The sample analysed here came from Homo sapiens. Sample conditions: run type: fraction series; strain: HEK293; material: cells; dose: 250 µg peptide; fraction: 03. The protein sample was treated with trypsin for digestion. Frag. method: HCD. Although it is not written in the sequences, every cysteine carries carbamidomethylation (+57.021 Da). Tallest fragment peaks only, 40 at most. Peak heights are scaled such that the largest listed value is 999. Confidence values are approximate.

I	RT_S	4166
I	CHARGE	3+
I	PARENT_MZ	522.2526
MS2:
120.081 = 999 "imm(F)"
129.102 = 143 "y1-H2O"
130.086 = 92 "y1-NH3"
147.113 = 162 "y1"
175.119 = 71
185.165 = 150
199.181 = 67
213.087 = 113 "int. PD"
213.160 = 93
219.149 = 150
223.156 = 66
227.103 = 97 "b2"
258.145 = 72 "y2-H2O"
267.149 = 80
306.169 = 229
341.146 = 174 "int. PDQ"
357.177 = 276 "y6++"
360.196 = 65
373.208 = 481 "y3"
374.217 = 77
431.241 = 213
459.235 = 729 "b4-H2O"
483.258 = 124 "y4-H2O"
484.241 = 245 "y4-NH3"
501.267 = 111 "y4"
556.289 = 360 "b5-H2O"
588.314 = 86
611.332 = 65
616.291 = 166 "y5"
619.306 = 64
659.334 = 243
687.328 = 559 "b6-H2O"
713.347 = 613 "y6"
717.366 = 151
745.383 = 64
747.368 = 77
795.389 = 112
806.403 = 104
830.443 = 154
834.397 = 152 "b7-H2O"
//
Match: EPLHPMFPDQPEK
How sure: confident, 99%
Modified residues: none | Chemical formula: C71H105N17O21S | Share of listed intensity explained: 70% | Bond coverage: 6 of 12 | Precursor neutral mass: 1563.736 Da